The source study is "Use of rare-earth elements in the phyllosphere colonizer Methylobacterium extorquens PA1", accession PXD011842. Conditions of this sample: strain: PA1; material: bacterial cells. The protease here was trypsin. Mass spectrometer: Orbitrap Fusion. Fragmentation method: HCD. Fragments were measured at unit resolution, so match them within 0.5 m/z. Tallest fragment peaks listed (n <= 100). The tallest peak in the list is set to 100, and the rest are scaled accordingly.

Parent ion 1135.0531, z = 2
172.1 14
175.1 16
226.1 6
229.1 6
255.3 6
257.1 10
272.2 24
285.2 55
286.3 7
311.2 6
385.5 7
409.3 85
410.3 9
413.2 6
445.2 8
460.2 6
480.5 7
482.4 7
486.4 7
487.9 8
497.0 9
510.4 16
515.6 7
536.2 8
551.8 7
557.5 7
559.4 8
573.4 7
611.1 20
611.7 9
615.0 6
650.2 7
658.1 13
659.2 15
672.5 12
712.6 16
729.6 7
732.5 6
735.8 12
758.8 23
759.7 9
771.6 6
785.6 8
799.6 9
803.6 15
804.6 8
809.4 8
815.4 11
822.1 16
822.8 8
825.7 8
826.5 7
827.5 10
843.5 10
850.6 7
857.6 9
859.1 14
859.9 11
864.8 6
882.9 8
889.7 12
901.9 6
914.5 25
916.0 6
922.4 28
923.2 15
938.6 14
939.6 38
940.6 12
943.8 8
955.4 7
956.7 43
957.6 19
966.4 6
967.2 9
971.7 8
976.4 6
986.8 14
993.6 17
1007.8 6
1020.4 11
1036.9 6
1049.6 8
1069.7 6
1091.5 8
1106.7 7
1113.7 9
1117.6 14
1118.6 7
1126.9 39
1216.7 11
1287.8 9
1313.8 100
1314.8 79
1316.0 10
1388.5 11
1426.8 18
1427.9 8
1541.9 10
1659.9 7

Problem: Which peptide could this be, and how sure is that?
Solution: NGIVC[+57.0215]NANIPTEEVFTTPHR
Assignment confidence: high, 99%
Could also be: none

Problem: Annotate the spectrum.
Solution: 175.1 (y(1) +R) | 409.3 (y(3) +PH) | 510.4 (y(4) +T) | 857.6 (y(7) +VFT) | 986.8 (y(8) +E) | 1216.7 (y(10) +TE) | 1313.8 (y(11) +P) | 1426.8 (y(12) +I) | 943.8 (y(16)^2) | 1049.6 (y(18)^2 +IV) | 172.1 (b(2) +NG) | 285.2 (b(3) +I) | 843.5 (b(8)) | 956.7 (b(9) +I) | 712.6 (b(7)-NH3) | 938.6 (b(9)-H2O) | 939.6 (b(9)-NH3) | 257.1 (a(3)) | 815.4 (a(8)) | 1126.9 (parent-NH3^2) | 410.3 (y(3)+i) | 940.6 (b(9)-NH3+i) | 957.6 (b(9)+i) | 1314.8 (y(11)+i) | 1427.9 (y(12)+i)

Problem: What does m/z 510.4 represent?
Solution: The ion observed at m/z 510.4 is y(4). It represents the last 4 residues (TPHR), charge 1+.

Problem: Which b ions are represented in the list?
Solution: b2, b3, b8 and b9.

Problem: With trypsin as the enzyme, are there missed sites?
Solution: Zero.

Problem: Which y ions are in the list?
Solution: y1, y3, y4, y7, y8, y10, y11, y12, y16 and y18.